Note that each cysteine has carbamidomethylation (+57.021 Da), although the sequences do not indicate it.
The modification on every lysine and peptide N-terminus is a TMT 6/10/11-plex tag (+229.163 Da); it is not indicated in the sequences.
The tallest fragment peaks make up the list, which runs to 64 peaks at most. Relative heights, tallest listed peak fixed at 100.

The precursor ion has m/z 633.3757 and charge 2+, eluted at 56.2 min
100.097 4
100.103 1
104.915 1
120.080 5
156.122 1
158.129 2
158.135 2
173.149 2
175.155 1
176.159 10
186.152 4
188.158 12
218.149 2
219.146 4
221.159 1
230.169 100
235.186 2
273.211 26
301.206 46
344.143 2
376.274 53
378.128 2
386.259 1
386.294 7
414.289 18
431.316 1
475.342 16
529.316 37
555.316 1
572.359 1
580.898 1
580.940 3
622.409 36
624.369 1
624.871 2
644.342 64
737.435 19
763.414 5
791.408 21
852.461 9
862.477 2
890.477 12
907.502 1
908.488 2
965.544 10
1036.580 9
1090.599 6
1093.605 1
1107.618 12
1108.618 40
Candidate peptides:
* ALN[+0.9840]DFVK - very strong
Modifications: deamidation on N3; Molecular formula: C53[13C]8H98N10[15N]2O16; Precursor error: -5.1 ppm; Backbone bonds with an ion: 6 of 6; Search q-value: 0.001; Measured neutral mass: 1264.737 Da; Stretches of unproven order: none
Peak annotations: imm(F) (120.080) | tag ion (230.169) | a1 (273.211) | b1 (301.206) | internal LN[+0.9840]D (344.143) | y1 (376.274) | internal N[+0.9840]DF (378.128) | a2 (386.294) | b2 (414.289) | y2 (475.342) | b3 (529.316) | y3 (622.409) | precursor-H2O(2+) (624.369) | precursor-H2O(2+) isotope (624.871) | b4 (644.342) | y4 (737.435) | a5 (763.414) | b5 (791.408) | y5 (852.461) | a6 (862.477) | b6 (890.477) | y6 (965.544)

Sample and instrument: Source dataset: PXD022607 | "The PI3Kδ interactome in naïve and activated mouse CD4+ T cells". Taxon: Mus musculus. Sample details: material: CD4+ T cell blasts; extract: streptavidin affinity purification; mixed: p110δ-AviTag vs control pull-down, unstimulated vs TCR-stimulated. The digesting enzyme was trypsin. Which instrument and fragmentation? Q Exactive Plus and HCD.